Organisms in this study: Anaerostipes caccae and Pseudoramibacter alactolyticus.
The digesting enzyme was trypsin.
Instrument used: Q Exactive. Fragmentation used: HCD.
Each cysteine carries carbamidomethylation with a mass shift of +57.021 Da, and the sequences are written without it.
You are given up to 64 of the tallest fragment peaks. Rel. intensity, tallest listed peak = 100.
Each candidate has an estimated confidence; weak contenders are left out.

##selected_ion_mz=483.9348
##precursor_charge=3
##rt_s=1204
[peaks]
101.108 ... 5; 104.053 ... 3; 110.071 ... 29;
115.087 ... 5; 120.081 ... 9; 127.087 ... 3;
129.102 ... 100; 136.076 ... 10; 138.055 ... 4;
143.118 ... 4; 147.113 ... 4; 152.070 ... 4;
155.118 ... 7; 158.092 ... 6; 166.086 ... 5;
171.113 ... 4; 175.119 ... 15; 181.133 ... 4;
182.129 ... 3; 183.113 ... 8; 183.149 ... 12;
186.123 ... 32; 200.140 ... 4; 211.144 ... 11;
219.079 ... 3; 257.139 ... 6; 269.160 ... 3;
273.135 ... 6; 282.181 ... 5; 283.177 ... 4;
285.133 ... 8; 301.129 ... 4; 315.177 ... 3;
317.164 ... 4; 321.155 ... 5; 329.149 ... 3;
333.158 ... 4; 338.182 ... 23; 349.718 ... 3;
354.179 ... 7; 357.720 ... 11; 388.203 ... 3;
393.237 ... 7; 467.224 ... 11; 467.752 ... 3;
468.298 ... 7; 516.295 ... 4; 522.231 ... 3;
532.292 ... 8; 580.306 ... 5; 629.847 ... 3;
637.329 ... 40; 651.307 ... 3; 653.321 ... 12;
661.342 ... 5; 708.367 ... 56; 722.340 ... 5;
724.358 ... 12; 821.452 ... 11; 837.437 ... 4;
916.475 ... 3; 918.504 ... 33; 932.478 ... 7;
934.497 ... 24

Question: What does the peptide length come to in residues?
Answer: The peptide is 13 residues long.

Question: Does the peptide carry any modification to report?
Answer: Modified: yes (oxidation on M3).

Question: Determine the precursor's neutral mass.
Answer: 1448.783 Da, which is the difference m/z − 1.00728 multiplied by 3.

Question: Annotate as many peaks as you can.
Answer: {"y1 +R": 175.12, "y2 +Y": 338.18, "y3 +E": 467.22, "y4 +L": 580.31, "y5 +G": 637.33, "y6 +A": 708.37, "y7 +L": 821.45, "y8 +P": 918.50, "b2 +KA": 200.14, "b5 +M(+15.99)GK": 532.29, "b6(2+) +P": 315.18, "y1-NH3": 158.09, "y2-NH3": 321.16, "b2-H2O": 182.13, "b2-NH3": 183.11, "b3-CH4SO": 283.18, "a1": 101.11, "PLA internal": 282.18, "M(+15.99)GK internal": 333.16, "imm(M)": 104.05, "imm(Y)": 136.08}

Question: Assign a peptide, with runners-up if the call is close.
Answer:
1. KAM(+15.99)GKPLAGLEYR, very strong, 98%

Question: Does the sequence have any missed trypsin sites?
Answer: The missed-cleavage count is 1, with no cut after K1.

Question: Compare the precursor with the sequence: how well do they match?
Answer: That is an error of +1.1 ppm, since the calculated m/z is 483.9343.

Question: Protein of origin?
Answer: Pyruvate:ferredoxin oxidoreductase (nifJ, E6MEU9, Pseudoramibacter alactolyticus), residues 732 to 744.